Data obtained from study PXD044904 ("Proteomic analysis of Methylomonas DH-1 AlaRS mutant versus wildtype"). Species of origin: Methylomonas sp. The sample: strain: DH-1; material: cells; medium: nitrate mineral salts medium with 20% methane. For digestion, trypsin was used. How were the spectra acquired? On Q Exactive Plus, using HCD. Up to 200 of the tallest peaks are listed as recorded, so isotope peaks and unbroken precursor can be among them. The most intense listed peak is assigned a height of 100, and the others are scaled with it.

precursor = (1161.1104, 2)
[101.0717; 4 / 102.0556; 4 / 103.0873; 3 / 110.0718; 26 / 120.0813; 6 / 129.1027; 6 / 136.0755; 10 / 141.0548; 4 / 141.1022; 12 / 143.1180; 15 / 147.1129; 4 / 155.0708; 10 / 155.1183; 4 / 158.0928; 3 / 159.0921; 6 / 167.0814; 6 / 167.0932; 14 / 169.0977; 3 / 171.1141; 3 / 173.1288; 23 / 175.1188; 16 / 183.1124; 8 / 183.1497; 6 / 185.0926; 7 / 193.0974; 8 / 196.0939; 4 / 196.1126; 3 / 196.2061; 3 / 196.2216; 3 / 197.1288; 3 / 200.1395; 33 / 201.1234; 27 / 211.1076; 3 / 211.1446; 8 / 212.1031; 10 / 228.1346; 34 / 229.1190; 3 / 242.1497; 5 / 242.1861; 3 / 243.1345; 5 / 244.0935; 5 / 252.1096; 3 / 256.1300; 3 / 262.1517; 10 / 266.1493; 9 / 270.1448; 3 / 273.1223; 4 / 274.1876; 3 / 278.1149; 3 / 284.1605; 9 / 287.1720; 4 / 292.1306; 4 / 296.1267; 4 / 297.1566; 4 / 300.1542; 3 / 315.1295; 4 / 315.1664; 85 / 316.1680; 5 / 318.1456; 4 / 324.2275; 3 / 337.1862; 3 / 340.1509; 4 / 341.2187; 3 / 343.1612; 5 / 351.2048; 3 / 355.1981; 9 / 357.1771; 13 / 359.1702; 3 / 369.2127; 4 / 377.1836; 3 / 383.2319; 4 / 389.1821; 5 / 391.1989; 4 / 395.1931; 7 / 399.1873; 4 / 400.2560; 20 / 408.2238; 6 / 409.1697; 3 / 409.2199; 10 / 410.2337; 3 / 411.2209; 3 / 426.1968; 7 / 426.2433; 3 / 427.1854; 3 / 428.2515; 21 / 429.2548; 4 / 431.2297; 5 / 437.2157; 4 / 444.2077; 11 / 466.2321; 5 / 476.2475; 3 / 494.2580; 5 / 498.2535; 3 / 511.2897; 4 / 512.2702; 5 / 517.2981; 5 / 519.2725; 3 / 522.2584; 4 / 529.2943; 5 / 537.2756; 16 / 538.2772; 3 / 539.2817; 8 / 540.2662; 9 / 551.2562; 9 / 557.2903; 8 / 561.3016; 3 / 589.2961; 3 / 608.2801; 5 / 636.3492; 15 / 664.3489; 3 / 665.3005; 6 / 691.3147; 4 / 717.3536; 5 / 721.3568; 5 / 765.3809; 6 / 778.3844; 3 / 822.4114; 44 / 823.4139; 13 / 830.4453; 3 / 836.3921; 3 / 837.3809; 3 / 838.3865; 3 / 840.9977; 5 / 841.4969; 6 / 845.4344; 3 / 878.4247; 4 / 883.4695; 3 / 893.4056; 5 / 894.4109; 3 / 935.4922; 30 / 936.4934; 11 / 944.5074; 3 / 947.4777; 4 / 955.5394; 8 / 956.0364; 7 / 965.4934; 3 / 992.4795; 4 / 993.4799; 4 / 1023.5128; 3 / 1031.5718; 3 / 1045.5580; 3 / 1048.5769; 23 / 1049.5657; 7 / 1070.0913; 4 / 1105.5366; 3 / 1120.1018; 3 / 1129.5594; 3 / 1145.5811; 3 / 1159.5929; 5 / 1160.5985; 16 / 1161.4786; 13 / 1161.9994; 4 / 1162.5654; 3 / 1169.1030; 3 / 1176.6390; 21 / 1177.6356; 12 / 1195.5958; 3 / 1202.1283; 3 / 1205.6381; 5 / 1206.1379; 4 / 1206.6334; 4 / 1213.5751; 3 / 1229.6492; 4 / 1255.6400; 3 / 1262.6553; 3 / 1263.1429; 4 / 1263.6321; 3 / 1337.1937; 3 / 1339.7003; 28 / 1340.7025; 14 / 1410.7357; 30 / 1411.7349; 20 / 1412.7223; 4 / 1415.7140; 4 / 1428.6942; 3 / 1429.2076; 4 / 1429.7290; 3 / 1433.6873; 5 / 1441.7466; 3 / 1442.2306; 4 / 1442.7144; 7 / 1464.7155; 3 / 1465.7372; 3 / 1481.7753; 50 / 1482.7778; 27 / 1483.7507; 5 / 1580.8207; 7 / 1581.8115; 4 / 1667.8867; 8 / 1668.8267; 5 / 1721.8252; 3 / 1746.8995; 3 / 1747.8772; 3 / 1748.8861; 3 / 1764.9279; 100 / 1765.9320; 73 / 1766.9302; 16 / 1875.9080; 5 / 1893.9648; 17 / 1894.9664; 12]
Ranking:
- SLNIEPSVAAYQLLGEVQFSR (confidence 99%)
PTMs: none; Formula: C104H165N27O33; Mass error: -0.0 ppm; Cleavages seen: 18 of 20; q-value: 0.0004; Measured neutral mass: 2320.206 Da
Fragment matches:
Q immonium	101.0717
E immonium	102.0556
F immonium	120.0813
Y immonium	136.0755
internal VA-CO	143.1180
y1-NH3+	158.0928
internal PS-H2O	167.0814
internal VA	171.1141
a2+	173.1288
y1+	175.1188
b2-H2O+	183.1124
internal PS	185.0926
internal LN-CO	200.1395
b2+	201.1234
internal EV-H2O	211.1076
internal LN	228.1346
internal EV	229.1190
internal QL	242.1497
internal IE	243.1345
y2+	262.1517
internal PSV-H2O	266.1493
internal PSV	284.1605
a3+	287.1720
internal YQ	292.1306
b3-H2O+	297.1566
internal LGE	300.1542
b3+	315.1664
b3+ M+1	316.1680
internal LNI	341.2187
internal PSVA	355.1981
internal NIE	357.1771
a4+	400.2560
y3+	409.2199
b4-NH3+	411.2209
b4+	428.2515
b4+ M+1	429.2548
internal AYQL	476.2475
y4-H2O+	519.2725
a5+	529.2943
y4+	537.2756
y4+ M+1	538.2772
b5-H2O+	539.2817
b5-NH3+	540.2662
b5+	557.2903
internal PSVAAY	589.2961
y5+	636.3492
y6+	765.3809
y7+	822.4114
y7+ M+1	823.4139
y8+	935.4922
y8+ M+1	936.4934
b10-NH3+	965.4934
y9+	1048.5769
b11+	1145.5811
y10+	1176.6390
y10+ M+1	1177.6356
b12-H2O+	1255.6400
y11+	1339.7003
y11+ M+1	1340.7025
y12+	1410.7357
y12+ M+1	1411.7349
y13+	1481.7753
y13+ M+1	1482.7778
y15+	1667.8867
y16-H2O+	1746.8995
y16+	1764.9279
y16+ M+1	1765.9320
y16+ M+2	1766.9302
y17+	1893.9648
y17+ M+1	1894.9664